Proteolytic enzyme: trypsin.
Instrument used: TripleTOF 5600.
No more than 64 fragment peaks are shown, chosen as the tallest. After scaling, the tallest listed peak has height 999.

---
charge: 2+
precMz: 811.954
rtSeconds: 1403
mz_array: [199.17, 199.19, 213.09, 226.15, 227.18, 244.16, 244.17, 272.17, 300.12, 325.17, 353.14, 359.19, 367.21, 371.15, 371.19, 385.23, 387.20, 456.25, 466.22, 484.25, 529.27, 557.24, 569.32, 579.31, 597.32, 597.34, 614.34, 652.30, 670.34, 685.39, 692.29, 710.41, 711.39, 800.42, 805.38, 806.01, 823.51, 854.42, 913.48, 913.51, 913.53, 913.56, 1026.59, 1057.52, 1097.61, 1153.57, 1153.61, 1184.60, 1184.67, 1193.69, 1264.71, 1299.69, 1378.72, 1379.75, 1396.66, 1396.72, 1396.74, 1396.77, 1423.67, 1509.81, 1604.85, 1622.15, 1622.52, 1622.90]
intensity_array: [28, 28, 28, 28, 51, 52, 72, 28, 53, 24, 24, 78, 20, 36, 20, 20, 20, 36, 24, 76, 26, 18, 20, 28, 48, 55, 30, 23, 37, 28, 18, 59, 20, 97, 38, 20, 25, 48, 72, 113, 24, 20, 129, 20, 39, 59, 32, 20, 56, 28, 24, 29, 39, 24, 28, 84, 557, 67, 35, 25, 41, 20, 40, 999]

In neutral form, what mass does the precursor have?
1621.893 Da = 2 × (m/z − 1.00728).

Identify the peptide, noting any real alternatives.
{"ILPDSAIIDAAIADPK": "confident"}

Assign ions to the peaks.
244.17 y2 | 359.19 y3 | 614.34 y6 | 685.39 y7 | 800.42 y8 | 913.51 y9 | 1026.59 y10 | 1097.61 y11 | 1184.67 y12 | 1299.69 y13 | 1396.74 y14 | 1509.81 y15 | 227.18 b2 | 597.32 b6 | 710.41 b7 | 823.51 b8 | 1193.69 b12 | 1264.71 b13 | 1379.75 b14 | 226.15 y2-H2O | 1378.72 y14-H2O | 579.31 b6-H2O | 199.17 a2 | 569.32 a6 | 1622.90 prec | 213.09 internal PD | 300.12 internal PDS | 371.15 internal PDSA | 371.19 internal IDAA | 484.25 internal PDSAI